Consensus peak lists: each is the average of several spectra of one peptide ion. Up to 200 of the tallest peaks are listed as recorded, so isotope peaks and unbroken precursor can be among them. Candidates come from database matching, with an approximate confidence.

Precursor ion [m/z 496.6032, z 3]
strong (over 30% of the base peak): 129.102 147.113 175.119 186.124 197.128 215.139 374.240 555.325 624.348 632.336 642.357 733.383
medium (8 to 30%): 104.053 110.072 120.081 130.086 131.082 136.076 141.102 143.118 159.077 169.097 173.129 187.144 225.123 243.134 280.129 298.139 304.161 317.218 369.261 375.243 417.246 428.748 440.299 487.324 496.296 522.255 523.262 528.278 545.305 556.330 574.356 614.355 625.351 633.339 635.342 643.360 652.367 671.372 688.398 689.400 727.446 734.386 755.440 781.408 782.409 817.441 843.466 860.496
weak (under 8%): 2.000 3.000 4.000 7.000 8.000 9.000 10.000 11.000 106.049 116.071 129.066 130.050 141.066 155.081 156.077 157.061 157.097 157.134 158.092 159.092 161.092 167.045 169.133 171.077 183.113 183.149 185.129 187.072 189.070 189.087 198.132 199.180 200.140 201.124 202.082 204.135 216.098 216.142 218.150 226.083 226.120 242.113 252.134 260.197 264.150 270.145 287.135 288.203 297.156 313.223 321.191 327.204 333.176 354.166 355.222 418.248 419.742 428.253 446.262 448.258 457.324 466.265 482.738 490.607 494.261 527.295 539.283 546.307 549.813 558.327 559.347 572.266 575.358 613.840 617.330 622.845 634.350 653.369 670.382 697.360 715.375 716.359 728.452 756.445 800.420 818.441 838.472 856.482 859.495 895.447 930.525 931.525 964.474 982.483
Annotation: 374.240 -> y4 | 215.139 -> a2 | 129.102 -> y1-H2O | 147.113 -> y1 | 688.398 -> y7 | 574.356 -> y6 | 487.324 -> y5 | 130.086 -> y1-NH3 | 689.400 -> y7 isotope | 375.243 -> y4 isotope | 317.218 -> y3 | 817.441 -> y8 | 225.123 -> b2-H2O | 243.134 -> b2 | 930.525 -> y9 | 260.197 -> y2 | 575.358 -> y6 isotope | 670.382 -> y7-H2O | 818.441 -> y8 isotope | 216.142 -> a2 isotope | 354.166 -> b3-H2O | 549.813 -> y10-H2O^2+ | 931.525 -> y9 isotope
Peptide: ELEK(cm)LENSLGGIK - 0.99
Modifications: carboxymethylation on K4 | Elemental formula: C64H110N16O24 | Monoisotopic mass: 1486.7879 Da | Source protein: Small ribosomal subunit protein uS2 (rpsB, P0A7V0) | Protein positions: 140-152 | Protein's organism: Escherichia coli | Stretches of unproven order: E1-L2, E3-K4

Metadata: The sample was obtained from Escherichia coli. These are HCD spectra.